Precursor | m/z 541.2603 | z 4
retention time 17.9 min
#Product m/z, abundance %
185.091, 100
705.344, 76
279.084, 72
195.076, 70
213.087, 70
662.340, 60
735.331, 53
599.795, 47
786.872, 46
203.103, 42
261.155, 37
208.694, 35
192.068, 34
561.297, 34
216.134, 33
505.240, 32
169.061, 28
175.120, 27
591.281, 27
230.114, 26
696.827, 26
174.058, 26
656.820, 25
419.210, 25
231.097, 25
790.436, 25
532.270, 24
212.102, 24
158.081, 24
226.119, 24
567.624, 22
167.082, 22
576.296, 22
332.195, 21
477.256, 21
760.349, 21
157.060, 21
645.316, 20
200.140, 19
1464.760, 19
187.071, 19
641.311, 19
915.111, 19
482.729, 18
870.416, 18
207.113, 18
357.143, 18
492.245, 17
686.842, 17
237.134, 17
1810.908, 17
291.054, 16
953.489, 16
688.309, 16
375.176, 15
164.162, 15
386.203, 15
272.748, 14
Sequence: ETGSSKYPNC(pam)AYKTTQANK, probability 0.99
Modifications: propionamide on C10 | Elemental formula: C91H144N26O33S | Precursor mass error: +0.5 ppm | Explained intensity: 48% | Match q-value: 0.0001 | Organism: Bos taurus | Neutral mass: 2161.012 Da
Assignments: 203.103 is a2, 212.102 is int PN, 213.087 is b2-18, 216.134 is int SK, 230.114 is int TQ, 231.097 is b2, 261.155 is y2, 332.195 is y3, 357.143 is b4-18, 477.256 is y8^2, 482.729 is b9^2, 561.297 is y5, 567.624 is y14^3, 591.281 is y10-17^2, 599.795 is y10^2, 645.316 is y6-17, 656.820 is y11^2, 662.340 is y6, 696.827 is y12-17^2, 705.344 is y12^2, 735.331 is b7-18, 786.872 is y13^2, 790.436 is y7, 953.489 is y8

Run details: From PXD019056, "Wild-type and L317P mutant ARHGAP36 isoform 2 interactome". The sample was prepared from Mus musculus. Experimental condition: strain: NIH-3T3; material: fibroblast cells; treatment: retroviral transduction of ARHGAP36-LAP; time: 24 hours after transduction; medium: DMEM with 10% calf serum; extract: LAP tandem affinity purification (anti-GFP and S-protein beads), on-bead digest. Proteins were digested with trypsin.